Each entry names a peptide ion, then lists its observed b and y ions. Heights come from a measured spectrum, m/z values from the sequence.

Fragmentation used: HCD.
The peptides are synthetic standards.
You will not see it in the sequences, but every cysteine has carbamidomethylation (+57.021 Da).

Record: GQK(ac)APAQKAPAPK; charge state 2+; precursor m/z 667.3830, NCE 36
147.113|0.04 <y1>
186.087|0.23 <b2>
244.166|0.59 <y2>
298.164|0.01 <b6 2+>
315.203|0.05 <y3>
356.193|0.91 <b3>
412.255|0.38 <y4>
427.230|0.15 <b4>
454.272|0.16 <y9 2+>
483.293|0.24 <y5>
489.790|0.01 <y10 2+>
574.843|0.05 <y11 2+>
611.388|0.11 <y6>
739.446|0.05 <y7>
810.483|0.06 <y8>
907.536|1.00 <y9>
922.510|0.07 <b9>
978.573|0.33 <y10>
1090.600|0.04 <b11>
1148.679|0.09 <y11>

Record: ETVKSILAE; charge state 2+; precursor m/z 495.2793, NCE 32
148.060|1.00 <y1>
219.098|0.67 <y2>
231.098|0.05 <b2>
330.166|0.04 <b3>
332.182|0.03 <y3>
458.261|0.04 <b4>
545.293|0.05 <b5>
658.377|0.11 <b6>
660.393|0.06 <y6>
759.461|0.05 <y7>
771.461|0.08 <b7>

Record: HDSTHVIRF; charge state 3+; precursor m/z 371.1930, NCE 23
166.086|0.09 <y1>
253.093|0.13 <b2>
267.674|0.08 <y4 2+>
289.620|0.80 <b5 2+>
336.203|0.23 <y5 2+>
339.154|0.18 <b6 2+>
340.125|0.03 <b3>
386.727|0.03 <y6 2+>
430.243|0.12 <y7 2+>
435.271|0.90 <y3>
441.173|0.24 <b4>
487.756|0.55 <y8 2+>
534.340|1.00 <y4>
578.232|0.30 <b5>
671.399|0.03 <y5>

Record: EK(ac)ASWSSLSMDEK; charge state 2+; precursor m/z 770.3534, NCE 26
147.113|0.16 <y1>
276.155|0.09 <y2>
300.155|0.42 <b2>
371.193|0.21 <b3>
391.182|0.14 <y3>
458.225|0.04 <b4>
522.223|0.12 <y4>
609.255|0.38 <y5>
705.832|0.06 <y12 2+>
722.339|0.15 <y6>
809.371|0.36 <y7>
896.403|1.00 <y8>
1082.482|0.48 <y9>
1169.514|0.77 <y10>
1240.551|0.80 <y11>

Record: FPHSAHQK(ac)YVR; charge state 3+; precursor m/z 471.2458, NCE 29
175.119|0.18 <y1>
245.128|0.10 <b2>
274.187|0.06 <y2>
368.211|0.03 <y5 2+>
382.187|0.05 <b3>
436.741|0.15 <y6 2+>
437.251|0.25 <y3>
472.259|0.06 <y7 2+>
515.775|0.54 <y8 2+>
584.305|1.00 <y9 2+>
607.356|0.28 <y4>
632.831|0.23 <y10 2+>
735.415|0.36 <y5>
872.474|0.10 <y6>
943.511|0.13 <y7>
1030.543|0.11 <y8>

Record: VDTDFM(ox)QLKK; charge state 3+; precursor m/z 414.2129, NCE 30
147.113|1.00 <y1>
215.103|0.62 <b2>
275.208|0.59 <y2>
388.292|0.25 <y3>
405.731|0.65 <y6 2+>
463.244|0.45 <y7 2+>
513.768|0.72 <y8 2+>
516.350|0.33 <y4>
663.386|0.49 <y5>
810.454|0.59 <y6>
925.481|0.56 <y7>

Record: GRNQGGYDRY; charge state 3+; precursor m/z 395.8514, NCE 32
164.590|0.01 <b3 2+>
182.081|0.02 <y1>
214.130|0.15 <b2>
227.108|0.01 <y3 2+>
308.640|0.05 <y4 2+>
328.173|0.23 <b3>
338.182|0.40 <y2>
453.209|1.00 <y3>
456.231|0.07 <b4>
513.253|0.06 <b5>
570.274|0.14 <b6>
616.273|0.41 <y4>
673.294|0.46 <y5>
730.315|0.23 <y6>

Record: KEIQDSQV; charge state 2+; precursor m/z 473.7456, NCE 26
118.086|0.53 <y1>
246.145|0.09 <y2>
351.177|0.18 <b6 2+>
371.229|0.43 <b3>
499.287|0.30 <b4>
614.314|0.64 <b5>
701.346|0.56 <b6>
829.405|1.00 <b7>

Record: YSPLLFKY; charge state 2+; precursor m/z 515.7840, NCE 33
182.081|0.15 <y1>
251.103|0.28 <b2>
310.176|0.23 <y2>
390.736|1.00 <y6 2+>
434.252|0.04 <y7 2+>
457.245|0.20 <y3>
461.239|0.02 <b4>
570.329|0.31 <y4>
574.324|0.02 <b5>
683.413|0.18 <y5>
780.465|0.48 <y6>
867.497|0.08 <y7>

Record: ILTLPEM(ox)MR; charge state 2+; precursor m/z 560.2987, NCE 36
175.119|0.13 <y1>
227.175|0.66 <b2>
328.223|0.36 <b3>
340.149|0.34 <y5 2+>
453.195|0.10 <y3>
582.237|0.08 <y4>
679.290|1.00 <y5>
792.374|0.13 <y6>
893.422|0.39 <y7>
1006.506|0.05 <y8>